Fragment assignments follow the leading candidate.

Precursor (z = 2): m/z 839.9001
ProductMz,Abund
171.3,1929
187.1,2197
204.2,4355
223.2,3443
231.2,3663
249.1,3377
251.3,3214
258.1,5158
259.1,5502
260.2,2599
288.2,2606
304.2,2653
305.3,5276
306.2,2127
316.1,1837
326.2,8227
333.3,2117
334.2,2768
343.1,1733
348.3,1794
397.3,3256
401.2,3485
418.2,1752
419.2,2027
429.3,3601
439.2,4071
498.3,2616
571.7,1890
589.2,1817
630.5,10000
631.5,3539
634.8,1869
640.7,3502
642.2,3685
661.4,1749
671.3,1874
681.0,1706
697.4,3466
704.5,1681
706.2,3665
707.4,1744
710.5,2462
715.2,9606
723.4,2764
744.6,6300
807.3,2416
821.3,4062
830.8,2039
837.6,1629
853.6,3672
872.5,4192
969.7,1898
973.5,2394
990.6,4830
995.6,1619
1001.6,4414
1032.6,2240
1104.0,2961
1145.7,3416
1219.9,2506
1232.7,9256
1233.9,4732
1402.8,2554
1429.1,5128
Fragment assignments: 204.2 is y2 +GK, 305.3 is y3 +T, 630.5 is y6 +PDL, 744.6 is y7 +N, 872.5 is y8 +Q, 1001.6 is y9 +E, 1145.7 is y11 +GS, 1232.7 is y12 +S, 1402.8 is y14 +GL, 334.2 is b3 +EFG, 807.3 is b8, 429.3 is b4-H2O, 661.4 is b7-NH3, 1032.6 is b10-NH3, 249.1 is a2, 631.5 is y6 13C, 1233.9 is y12 13C
Leading candidate: EFGLSGSEQNPDLTGK
Chance of being right: 99%
Alternative assignments: none
Modifications: none
Bonds covered: 10 of 15
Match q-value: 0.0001
From protein: FAD-dependent oxidoreductase 2 FAD-binding domain-containing protein (DR_A0238, Q9RYS0)
Residues: 355-370
Protein's organism: Deinococcus radiodurans
Measured neutral mass: 1677.786 Da
Stretches of unproven order: E1-F2, G6-S7, P11-L13, G15-K16

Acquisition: Protein cleavage by trypsin. These are HCD spectra. Fragment tolerance: 0.5 m/z.